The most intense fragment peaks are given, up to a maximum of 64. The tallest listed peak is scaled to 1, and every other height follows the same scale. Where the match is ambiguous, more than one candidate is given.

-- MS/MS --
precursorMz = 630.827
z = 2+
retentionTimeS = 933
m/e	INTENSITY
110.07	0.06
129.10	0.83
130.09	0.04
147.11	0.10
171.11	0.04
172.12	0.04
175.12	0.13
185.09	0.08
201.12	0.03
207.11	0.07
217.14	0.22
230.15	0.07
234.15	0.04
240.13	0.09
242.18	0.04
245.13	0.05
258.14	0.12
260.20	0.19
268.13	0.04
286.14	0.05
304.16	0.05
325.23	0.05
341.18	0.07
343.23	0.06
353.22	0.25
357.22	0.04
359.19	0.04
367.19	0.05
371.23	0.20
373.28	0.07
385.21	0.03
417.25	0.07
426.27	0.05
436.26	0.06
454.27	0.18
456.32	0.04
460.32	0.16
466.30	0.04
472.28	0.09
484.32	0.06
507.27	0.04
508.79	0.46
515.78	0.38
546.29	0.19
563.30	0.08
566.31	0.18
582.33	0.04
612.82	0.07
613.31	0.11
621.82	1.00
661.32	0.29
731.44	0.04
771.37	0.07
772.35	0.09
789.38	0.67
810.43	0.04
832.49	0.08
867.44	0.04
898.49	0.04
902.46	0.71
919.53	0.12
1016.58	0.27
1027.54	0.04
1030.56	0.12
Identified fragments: y1 at 175.12, y2 at 304.16, y3 at 417.25, y4 at 546.29, y5 at 661.32, y6 at 789.38, y7 at 902.46, y8 at 1030.56, y8²⁺ at 515.78, y9²⁺ at 566.31, b3 at 359.19, b4 at 472.28, y6-H2O at 771.37, y6-NH3 at 772.35, y8-NH3²⁺ at 507.27, b3-H2O at 341.18, b4-H2O at 454.27, parent-H2O²⁺ at 621.82, internal-TK at 230.15, internal-KL at 242.18, internal-TKL-H2O at 325.23, internal-TKL at 343.23
Suggested sequence: ETKLQDEIER [99%]
Elemental formula: C52H89N15O21; Backbone bonds with an ion: 9 of 9; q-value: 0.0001; Order not fixed by the main ion series: none

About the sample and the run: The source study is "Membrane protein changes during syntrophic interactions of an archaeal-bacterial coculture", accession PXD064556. Organisms in this study: Nitratidesulfovibrio vulgaris str. Hildenborough and Methanococcus maripaludis S2. The study examines how membrane proteins change when the methanogenic archaeon Methanococcus maripaludis grows in syntrophic coculture with the bacterium Desulfovibrio vulgaris. Monocultures of each partner and cocultures were grown anaerobically in CCMA medium to stationary phase, in 5 biological replicates each, and analysed by label-free proteomics. Experimental condition: treatment: monoculture; material: whole cells; medium: CCMA medium, anaerobic, 37 °C; time: stationary phase. Proteolysis: trypsin. Fragment spectra were generated by HCD and measured on Orbitrap Exploris 480.